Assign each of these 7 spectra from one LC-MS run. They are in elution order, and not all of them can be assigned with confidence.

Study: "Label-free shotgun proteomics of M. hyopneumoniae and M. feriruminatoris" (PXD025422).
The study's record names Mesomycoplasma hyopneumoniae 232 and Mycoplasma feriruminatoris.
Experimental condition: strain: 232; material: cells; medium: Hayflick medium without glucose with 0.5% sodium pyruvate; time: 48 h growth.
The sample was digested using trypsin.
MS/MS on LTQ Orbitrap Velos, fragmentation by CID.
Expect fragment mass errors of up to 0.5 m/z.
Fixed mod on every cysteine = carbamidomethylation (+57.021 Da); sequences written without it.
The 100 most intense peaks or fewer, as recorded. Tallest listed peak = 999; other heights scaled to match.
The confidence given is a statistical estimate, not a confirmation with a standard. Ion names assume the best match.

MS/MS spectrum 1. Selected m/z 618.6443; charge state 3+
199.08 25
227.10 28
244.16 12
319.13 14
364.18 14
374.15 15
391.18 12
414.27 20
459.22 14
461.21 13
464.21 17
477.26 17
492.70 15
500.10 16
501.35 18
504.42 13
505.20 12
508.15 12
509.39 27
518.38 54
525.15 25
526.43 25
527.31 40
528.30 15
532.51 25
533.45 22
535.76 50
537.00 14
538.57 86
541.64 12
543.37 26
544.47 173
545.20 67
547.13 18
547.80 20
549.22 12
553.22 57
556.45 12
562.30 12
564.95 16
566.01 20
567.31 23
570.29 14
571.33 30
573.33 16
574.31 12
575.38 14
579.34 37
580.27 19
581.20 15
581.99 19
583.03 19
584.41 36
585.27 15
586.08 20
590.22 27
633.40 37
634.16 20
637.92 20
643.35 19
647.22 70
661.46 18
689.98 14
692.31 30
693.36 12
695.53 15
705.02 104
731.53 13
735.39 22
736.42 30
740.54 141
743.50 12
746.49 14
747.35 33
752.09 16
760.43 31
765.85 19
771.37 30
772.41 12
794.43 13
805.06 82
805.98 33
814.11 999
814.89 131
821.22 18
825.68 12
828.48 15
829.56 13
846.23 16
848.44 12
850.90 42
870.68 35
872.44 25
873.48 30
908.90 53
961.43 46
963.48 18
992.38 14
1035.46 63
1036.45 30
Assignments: 579.34 y5 | 692.31 y6 | 705.02 y12(2+) | 740.54 y13(2+) | 814.11 y14(2+) | 870.68 y15(2+) | 227.10 b2 | 532.51 b5 | 647.22 b6 | 637.92 b11(2+) | 805.06 y14-H2O(2+) | 580.27 y5 isotope | 693.36 y6 isotope
Ranked matches: {"IIFASDKQEELDSETK as its M+1 isotope": "secure"}
Modifications: none
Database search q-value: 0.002
Observed mass: 1852.911 Da (M+1 peak)

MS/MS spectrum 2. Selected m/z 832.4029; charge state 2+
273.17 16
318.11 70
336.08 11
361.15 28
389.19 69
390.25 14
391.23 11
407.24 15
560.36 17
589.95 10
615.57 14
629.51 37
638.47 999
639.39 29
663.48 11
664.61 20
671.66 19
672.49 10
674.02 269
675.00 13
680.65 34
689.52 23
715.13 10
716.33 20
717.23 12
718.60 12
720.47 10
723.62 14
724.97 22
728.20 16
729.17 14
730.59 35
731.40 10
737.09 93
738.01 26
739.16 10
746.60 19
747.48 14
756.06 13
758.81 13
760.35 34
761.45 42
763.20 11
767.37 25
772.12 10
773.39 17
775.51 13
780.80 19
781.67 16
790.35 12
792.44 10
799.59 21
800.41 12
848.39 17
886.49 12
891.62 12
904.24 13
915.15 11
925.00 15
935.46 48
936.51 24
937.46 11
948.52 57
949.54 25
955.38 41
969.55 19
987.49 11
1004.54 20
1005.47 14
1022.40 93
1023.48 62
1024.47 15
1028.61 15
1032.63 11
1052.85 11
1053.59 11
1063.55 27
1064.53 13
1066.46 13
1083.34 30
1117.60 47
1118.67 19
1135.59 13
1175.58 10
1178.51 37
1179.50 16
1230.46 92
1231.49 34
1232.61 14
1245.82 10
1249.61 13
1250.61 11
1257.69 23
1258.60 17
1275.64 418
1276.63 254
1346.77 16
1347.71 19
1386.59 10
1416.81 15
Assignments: 689.52 y6 | 760.35 y7 | 948.52 y9 | 1063.55 y10 | 1178.51 y11 | 1275.64 y12 | 638.47 y12(2+) | 674.02 y13(2+) | 730.59 y14(2+) | 318.11 b3 | 389.19 b4 | 1257.69 y12-H2O | 390.25 b4 isotope | 949.54 y9 isotope | 1064.53 y10 isotope | 1179.50 y11 isotope | 1258.60 y12-H2O isotope | 1276.63 y12 isotope
Ranked matches: {"GFLAPN[Deamidated]DGMAEQAITK": "probable"}
Modifications: deamidation on N6
Precursor mass error: -0.6 ppm
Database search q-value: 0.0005
Observed mass: 1662.791 Da

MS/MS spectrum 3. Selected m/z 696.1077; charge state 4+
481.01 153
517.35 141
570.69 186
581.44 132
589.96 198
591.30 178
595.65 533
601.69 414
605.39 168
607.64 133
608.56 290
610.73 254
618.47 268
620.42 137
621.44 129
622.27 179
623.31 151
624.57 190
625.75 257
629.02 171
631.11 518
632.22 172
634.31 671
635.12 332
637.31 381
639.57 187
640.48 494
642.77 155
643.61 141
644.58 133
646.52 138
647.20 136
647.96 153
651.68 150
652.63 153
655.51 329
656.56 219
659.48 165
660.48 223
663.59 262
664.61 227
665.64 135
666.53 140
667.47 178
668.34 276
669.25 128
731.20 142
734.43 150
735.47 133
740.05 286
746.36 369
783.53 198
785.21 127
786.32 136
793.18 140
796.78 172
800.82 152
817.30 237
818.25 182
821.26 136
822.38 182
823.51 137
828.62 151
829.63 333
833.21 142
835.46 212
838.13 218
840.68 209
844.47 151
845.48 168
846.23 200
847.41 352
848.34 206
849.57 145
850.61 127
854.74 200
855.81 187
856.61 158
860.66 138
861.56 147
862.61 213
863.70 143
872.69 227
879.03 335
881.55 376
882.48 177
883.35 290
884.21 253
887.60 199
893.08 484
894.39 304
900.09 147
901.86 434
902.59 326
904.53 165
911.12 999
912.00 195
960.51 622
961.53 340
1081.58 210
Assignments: 517.35 y4 | 746.36 y6 | 904.53 y8 | 640.48 y13(2+) | 740.05 y15(2+) | 783.53 y16(2+) | 862.61 y18(2+) | 911.12 y19(2+) | 847.41 b7 | 960.51 b8 | 848.34 b7 isotope | 961.53 b8 isotope
Ranked matches: {"LIYQLSELPGTSAQGSSGSSAQTEQIK as its M+1 isotope": "probable"}
Modifications: none
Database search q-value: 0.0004
Observed mass: 2780.402 Da (M+1 peak)

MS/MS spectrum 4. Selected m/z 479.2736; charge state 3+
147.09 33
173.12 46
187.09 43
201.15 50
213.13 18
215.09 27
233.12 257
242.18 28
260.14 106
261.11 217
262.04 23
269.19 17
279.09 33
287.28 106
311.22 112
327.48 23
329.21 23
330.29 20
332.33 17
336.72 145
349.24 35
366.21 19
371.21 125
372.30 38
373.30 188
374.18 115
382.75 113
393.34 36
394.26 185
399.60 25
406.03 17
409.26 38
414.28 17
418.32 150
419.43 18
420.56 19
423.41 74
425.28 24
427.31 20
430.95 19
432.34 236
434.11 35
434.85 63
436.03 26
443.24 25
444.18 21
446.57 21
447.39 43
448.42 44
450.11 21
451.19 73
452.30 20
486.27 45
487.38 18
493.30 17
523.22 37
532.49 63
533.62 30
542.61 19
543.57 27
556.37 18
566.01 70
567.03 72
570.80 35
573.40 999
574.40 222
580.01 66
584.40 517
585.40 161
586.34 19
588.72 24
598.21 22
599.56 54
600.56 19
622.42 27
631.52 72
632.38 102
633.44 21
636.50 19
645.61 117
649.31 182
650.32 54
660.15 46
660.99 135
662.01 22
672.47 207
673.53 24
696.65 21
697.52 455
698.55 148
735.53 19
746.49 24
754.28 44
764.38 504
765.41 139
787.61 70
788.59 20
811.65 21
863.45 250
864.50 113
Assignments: 147.09 y1 | 260.14 y2 | 373.30 y3 | 573.40 y5 | 287.28 y5(2+) | 672.47 y6 | 336.72 y6(2+) | 394.26 y7(2+) | 371.21 b3 | 486.27 b4 | 649.31 b5 | 764.38 b6 | 382.75 b6(2+) | 863.45 b7 | 432.34 b7(2+) | 632.38 b5-NH3 | 645.61 b11(2+) or y11-H2O(2+) | 372.30 b3 isotope | 487.38 b4 isotope | 574.40 y5 isotope | 633.44 b5-NH3 isotope | 650.32 b5 isotope | 673.53 y6 isotope | 765.41 b6 isotope | 864.50 b7 isotope
Ranked matches: {"KLEN[Deamidated]YDVISLIK": "secure"}
Modifications: deamidation on N4
Precursor mass error: +1.4 ppm
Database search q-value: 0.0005
Observed mass: 1434.799 Da

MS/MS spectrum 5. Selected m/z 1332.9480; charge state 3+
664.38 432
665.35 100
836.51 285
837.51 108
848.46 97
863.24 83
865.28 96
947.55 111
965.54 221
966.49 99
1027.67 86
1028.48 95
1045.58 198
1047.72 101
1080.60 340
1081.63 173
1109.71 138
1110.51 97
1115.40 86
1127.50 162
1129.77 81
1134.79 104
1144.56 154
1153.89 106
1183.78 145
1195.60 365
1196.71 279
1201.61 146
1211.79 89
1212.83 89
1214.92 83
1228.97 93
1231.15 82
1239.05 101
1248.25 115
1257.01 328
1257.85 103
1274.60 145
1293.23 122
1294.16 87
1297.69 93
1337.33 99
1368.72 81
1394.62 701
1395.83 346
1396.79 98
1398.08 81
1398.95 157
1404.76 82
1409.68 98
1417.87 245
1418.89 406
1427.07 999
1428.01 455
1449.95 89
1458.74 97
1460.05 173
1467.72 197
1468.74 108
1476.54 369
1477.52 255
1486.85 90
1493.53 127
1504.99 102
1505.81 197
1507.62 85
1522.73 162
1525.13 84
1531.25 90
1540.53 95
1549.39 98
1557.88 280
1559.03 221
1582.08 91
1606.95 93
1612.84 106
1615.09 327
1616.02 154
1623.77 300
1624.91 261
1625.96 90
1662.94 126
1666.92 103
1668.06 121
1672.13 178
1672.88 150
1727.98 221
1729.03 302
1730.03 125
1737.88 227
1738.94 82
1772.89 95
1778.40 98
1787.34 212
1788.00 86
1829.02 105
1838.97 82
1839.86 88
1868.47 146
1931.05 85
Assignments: 664.38 y6 | 836.51 y8 | 965.54 y9 | 1080.60 y10 | 1195.60 y11 | 1394.62 y13 | 1522.73 y14 | 1623.77 y15 | 1737.88 y16 | 1838.97 y17 | 1257.01 y23(2+) | 1398.95 y26(2+) | 1427.07 y27(2+) | 1476.54 y28(2+) | 1615.09 y30(2+) | 1672.13 y31(2+) | 1729.03 y32(2+) | 1868.47 y34(2+) | 1045.58 b8 | 1144.56 b9 | 1201.61 b10 | 1612.84 b14 | 1829.02 b16 | 947.55 y9-H2O | 1028.48 b8-NH3 | 1127.50 b9-NH3 | 1467.72 b13-NH3 or y28-H2O(2+) | 665.35 y6 isotope | 837.51 y8 isotope | 966.49 y9 isotope | 1081.63 y10 isotope | 1196.71 y11 isotope | 1624.91 y15 isotope | 1738.94 y16 isotope | 1839.86 y17 isotope
Ranked matches: {"FNYDDLNYVGGLLKN[Deamidated]TTN[Deamidated]NTNTQAQDDEGDGYLALK": "outside chance", "FNYDDLNYVGGLLKN[Deamidated]TTNNTN[Deamidated]TQAQDDEGDGYLALK": "outside chance", "FNYDDLNYVGGLLKN[Deamidated]TTNN[Deamidated]TNTQAQDDEGDGYLALK": "outside chance", "FNYDDLNYVGGLLKNTTN[Deamidated]NTN[Deamidated]TQAQDDEGDGYLALK": "outside chance"}
Observed mass: 3995.822 Da

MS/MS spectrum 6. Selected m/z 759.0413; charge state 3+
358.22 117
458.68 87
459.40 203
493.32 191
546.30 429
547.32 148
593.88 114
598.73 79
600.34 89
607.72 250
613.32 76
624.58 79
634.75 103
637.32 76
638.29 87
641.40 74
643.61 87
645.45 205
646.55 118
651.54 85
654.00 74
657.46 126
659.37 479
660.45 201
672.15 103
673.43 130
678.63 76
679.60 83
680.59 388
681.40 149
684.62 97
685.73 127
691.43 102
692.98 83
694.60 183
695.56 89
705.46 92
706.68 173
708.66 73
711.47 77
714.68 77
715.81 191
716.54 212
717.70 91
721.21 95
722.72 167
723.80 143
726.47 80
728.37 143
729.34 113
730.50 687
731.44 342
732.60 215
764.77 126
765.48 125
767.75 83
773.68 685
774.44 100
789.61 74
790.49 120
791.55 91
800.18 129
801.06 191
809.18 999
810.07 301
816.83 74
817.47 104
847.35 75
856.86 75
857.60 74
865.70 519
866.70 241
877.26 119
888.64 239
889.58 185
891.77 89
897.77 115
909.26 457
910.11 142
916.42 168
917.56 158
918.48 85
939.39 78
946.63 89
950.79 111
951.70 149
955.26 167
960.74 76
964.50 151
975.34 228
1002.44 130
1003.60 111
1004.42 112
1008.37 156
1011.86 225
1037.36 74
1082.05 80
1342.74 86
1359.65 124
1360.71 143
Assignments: 358.22 y3 | 459.40 y4 | 546.30 y5 | 659.37 y6 | 730.50 y7 | 916.42 y8 | 637.32 y11(2+) | 694.60 y12(2+) | 897.77 y15(2+) | 789.61 b6 | 1002.44 b8 | 1359.65 b11 | 680.59 b11(2+) | 773.68 b12(2+) | 809.18 b13(2+) | 865.70 b14(2+) | 909.26 b15(2+) | 1008.37 b17(2+) | 641.40 y6-H2O | 888.64 b7 or y15-H2O(2+) | 547.32 y5 isotope | 660.45 y6 isotope | 731.44 y7 isotope
Ranked matches: {"WPVVFCVNN[Deamidated]NQWAISTPNK": "uncertain", "WPVVFCVNNN[Deamidated]QWAISTPNK": "outside chance", "WPVVFCVNNNQ[Deamidated]WAISTPNK": "outside chance", "WPVVFCVN[Deamidated]NNQWAISTPNK": "outside chance"}
Observed mass: 2274.102 Da

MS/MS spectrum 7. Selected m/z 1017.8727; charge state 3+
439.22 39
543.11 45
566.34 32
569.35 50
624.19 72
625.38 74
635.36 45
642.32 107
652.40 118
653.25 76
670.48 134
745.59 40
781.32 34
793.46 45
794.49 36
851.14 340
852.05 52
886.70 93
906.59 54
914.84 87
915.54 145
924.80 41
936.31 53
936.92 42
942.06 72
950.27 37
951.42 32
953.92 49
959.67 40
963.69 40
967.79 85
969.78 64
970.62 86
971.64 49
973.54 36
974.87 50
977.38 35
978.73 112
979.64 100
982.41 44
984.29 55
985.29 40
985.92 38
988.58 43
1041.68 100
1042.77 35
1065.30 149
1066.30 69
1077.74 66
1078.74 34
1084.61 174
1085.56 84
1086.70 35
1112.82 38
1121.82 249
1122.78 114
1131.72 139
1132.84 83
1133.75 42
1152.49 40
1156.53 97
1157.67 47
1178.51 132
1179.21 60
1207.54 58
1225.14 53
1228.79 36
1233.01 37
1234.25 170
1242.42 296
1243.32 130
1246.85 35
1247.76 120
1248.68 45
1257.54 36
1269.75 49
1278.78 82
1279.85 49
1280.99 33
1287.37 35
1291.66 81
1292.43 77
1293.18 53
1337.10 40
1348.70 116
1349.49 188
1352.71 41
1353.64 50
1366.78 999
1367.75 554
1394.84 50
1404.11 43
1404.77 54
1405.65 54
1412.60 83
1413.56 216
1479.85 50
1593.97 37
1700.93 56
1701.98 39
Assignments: 1084.61 y10 | 1247.76 y11 | 1700.93 y15 | 851.14 y15(2+) | 886.70 y16(2+) | 914.84 y17(2+) | 1065.30 y20(2+) | 1121.82 y21(2+) | 1178.51 y22(2+) | 1242.42 y23(2+) | 1291.66 y24(2+) | 1348.70 y25(2+) | 1412.60 y26(2+) | 569.35 b5 | 1085.56 y10 isotope | 1248.68 y11 isotope | 1701.98 y15 isotope
Ranked matches: {"NIQNVQILTAQGAPLGWYPFGN[Deamidated]HSALIK": "probable"}
Modifications: deamidation on N22
Precursor mass error: -0.5 ppm
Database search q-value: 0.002
Observed mass: 3050.596 Da